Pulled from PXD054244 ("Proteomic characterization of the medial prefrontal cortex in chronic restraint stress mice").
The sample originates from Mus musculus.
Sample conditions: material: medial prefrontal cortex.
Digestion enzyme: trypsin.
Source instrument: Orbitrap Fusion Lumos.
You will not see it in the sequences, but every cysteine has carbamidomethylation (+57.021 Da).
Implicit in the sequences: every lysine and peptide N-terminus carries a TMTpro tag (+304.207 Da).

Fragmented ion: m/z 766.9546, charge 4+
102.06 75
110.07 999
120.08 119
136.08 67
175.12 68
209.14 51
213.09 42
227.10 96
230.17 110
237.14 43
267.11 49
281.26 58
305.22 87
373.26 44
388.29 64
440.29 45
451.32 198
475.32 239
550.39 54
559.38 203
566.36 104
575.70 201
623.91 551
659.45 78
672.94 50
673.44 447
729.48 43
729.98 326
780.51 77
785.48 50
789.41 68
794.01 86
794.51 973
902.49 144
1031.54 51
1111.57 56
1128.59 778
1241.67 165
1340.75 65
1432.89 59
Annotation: 175.12 is y_1 +R, 789.41 is y_6, 902.49 is y_7 +L, 1031.54 is y_8 +E, 1128.59 is y_9 +P, 1241.67 is y_10 +I, 1340.75 is y_11 +V, 475.32 is b_2 +GL, 559.38 is b_5^2 +PLK, 623.91 is b_6^2 +E, 673.44 is b_7^2 +V, 729.98 is b_8^2 +L, 794.51 is b_9^2 +E, 575.70 is b_10^3 +H, 1111.57 is y_9-NH3, 209.14 is int(HV-CO), 227.10 is int(PE), 237.14 is int(HV), 267.11 is int(EH), 102.06 is E immonium, 110.07 is H immonium, 305.22 is tag ion
Sequence: GLPLKEVLEHVIPELNVQCLR
Probability correct: 99%
Formula: C126[13C]14H236N32[15N]4O37S
Precursor mass error: +4.2 ppm
Share of listed intensity explained: 81%
Source protein: Signal-induced proliferation-associated 1-like protein 1 (Sipa1l1, Q8C0T5)
Residues: 567-587
Taxon: Mus musculus
Order not fixed by the main ion series: G1-L2, P3-K5, N16-L20